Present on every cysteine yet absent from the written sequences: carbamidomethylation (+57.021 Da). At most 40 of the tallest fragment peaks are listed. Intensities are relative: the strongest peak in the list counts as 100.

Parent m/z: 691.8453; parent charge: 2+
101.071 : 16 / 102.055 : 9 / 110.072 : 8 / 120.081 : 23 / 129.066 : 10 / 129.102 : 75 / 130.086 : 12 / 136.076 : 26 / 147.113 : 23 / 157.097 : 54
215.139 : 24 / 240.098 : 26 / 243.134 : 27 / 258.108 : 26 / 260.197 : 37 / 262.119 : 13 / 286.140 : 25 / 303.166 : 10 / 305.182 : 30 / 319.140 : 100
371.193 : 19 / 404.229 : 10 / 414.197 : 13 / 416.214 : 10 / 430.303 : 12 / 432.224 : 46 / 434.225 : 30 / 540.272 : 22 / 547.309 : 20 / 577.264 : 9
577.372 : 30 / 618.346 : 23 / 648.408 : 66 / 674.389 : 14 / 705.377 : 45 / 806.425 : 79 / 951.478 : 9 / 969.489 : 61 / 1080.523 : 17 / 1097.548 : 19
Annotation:
y8+ 806.425
a1+ 129.102
y9+ 969.489
b1+ 157.097
y7+ 705.377
y4+ 434.225
y3+ 305.182
internal-IE 243.134
immonium Y 136.076
internal-EQ-H2O 240.098
internal-EQ 258.108
b2+ 286.140
internal-IE-CO 215.139
y6+ 618.346
y1+ 147.113
y10-H2O++ 540.272
y5+ 547.309
y10+ 1097.548
internal-AIEG 371.193
y10-NH3+ 1080.523
immonium Q 101.071
b3+ 414.197
y1-NH3+ 130.086
y4-H2O+ 416.214
b4+ 577.264
immonium E 102.055
y9-H2O+ 951.478
Plausible peptides:
#1 (+43.01)-LEQYTSAIEGTK	0.99
Monoisotopic mass: 1381.6725 Da
Bond coverage: 10 of 11
Protein: Caldesmon (CALD1, Q05682)
Position in protein: 679-690
Protein's organism: Homo sapiens
Neutral mass: 1381.676 Da

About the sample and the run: Source species: Homo sapiens. Experimental condition: material: cell line; strain: KURAMOCHI. Digestion of the proteins employed trypsin. The experiment used HCD for fragmentation.